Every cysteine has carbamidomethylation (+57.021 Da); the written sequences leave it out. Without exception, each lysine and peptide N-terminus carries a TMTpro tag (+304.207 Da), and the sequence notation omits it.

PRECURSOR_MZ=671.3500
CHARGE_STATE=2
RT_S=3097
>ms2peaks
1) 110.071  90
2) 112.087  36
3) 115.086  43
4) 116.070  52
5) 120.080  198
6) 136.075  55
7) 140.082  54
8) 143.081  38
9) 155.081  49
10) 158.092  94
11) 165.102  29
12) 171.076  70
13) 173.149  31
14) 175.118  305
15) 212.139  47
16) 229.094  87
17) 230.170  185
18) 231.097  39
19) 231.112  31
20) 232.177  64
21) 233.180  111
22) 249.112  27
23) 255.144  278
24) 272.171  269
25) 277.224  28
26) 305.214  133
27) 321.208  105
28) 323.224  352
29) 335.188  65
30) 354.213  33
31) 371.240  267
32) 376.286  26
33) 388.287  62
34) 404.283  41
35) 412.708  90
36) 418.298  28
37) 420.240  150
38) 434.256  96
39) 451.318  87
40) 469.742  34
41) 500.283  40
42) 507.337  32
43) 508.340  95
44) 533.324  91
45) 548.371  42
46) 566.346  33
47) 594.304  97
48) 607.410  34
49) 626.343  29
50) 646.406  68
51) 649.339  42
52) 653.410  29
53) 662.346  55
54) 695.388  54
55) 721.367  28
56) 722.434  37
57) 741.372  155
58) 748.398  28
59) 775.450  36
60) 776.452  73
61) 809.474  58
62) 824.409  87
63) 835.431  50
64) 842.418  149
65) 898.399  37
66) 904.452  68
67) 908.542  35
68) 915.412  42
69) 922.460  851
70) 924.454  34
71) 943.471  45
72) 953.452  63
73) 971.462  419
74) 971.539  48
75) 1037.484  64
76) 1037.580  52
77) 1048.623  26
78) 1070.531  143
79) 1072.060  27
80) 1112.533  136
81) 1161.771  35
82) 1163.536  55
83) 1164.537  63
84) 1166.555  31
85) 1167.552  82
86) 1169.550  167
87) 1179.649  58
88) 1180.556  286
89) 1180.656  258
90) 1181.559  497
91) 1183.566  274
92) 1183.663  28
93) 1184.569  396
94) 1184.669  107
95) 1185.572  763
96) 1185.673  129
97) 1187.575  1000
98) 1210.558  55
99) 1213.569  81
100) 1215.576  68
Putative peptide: DSSFTEVPR 0.99
Modifications: only the fixed ones; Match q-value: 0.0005; Protein's organism: Homo sapiens
Assignments: 175.118 [y1]; 272.171 [y2]; 371.240 [y3]; 500.283 [y4]; 748.398 [y6]; 835.431 [y7]; 922.460 [y8]; 420.240 [b1]; 594.304 [b3]; 741.372 [b4]; 842.418 [b5]; 971.462 [b6]; 1070.531 [b7]; 158.092 [y1-NH3]; 255.144 [y2-NH3]; 354.213 [y3-NH3]; 904.452 [y8-H2O]; 824.409 [b5-H2O]; 953.452 [b6-H2O]; 943.471 [a6]; 662.346 [p-H2O 2+]; 112.087 [imm R-NH3]; 120.080 [imm F]; 305.214 [cleaved tag]

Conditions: Sample from Homo sapiens. Digestion was done with trypsin. The mass spectrometer used was Orbitrap Exploris 480, with HCD as the fragmentation method.